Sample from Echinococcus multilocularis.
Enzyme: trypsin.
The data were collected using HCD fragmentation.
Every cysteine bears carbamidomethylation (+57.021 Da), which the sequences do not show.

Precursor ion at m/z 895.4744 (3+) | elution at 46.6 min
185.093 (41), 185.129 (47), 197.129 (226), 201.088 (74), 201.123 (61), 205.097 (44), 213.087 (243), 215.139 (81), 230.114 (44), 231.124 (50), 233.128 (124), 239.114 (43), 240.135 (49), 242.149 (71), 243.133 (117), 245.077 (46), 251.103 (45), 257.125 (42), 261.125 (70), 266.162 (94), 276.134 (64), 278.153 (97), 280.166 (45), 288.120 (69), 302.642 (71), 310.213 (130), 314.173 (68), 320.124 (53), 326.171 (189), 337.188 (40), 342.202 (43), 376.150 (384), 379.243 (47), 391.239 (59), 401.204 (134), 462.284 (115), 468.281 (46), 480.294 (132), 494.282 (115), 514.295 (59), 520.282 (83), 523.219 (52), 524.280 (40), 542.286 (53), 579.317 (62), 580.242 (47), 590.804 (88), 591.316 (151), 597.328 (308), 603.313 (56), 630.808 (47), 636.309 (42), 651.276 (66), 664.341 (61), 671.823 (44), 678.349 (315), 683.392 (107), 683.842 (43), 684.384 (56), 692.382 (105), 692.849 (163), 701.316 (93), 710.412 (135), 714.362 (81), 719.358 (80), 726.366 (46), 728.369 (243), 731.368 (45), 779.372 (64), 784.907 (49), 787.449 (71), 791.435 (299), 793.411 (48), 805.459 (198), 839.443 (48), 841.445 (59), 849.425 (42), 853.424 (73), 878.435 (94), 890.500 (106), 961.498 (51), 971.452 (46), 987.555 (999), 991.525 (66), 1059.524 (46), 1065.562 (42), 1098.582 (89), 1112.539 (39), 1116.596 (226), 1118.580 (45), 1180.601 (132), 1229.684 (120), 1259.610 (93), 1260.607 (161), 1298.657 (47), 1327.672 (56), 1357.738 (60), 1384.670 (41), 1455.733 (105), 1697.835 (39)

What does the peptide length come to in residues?
Residues: 24.

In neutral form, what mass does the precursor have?
2683.401 Da, where the mass equals 3 times (m/z − 1.00728).

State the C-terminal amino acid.
Lysine, i.e. K.

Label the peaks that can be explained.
{"y2+": 278.153, "y3+": 391.239, "y4+": 520.282, "y5+": 591.316, "y6+": 678.349, "y7+": 791.435, "y8+": 890.500, "y9+": 987.555, "y9++": 494.282, "y10+": 1116.596, "y11+": 1229.684, "y13+": 1357.738, "b2+": 266.162, "b4+": 480.294, "b6+": 692.382, "b7+": 805.459, "b9+": 1065.562, "b10+": 1180.601, "b10++": 590.804, "b11+": 1327.672, "b11++": 664.341, "b12++": 692.849, "b13+": 1455.733, "b13++": 728.369, "b14++": 784.907, "b15+": 1697.835, "b15++": 849.425, "y2-NH3+": 261.125, "y10-H2O+": 1098.582, "b4-H2O+": 462.284, "b7-H2O+": 787.449, "b9-H2O++": 524.280, "b12-H2O++": 683.842, "b13-H2O++": 719.358, "int PD-CO": 185.093, "int AL": 185.129, "int PV": 197.129, "int AE": 201.088, "int IS": 201.123, "int FG": 205.097, "int PD": 213.087, "int TL": 215.139, "int HT": 239.114, "int GAL": 242.149, "int LE": 243.133, "int FGA": 276.134, "int SAE": 288.120, "int PVI": 310.213, "int ALE": 314.173, "int DFG": 320.124, "int LPD": 326.171, "int PYD": 376.150, "int ISAE": 401.204, "int PVISA": 468.281, "int PYDF": 523.219, "int PYDFG": 580.242, "int PVISAE": 597.328, "int PYDFGA": 651.276, "int PDLPYD": 701.316}

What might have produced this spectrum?
KHTLPDLPYDFGALEPVISAEIMK
Confidence: high, 99%
Runners-up: none in contention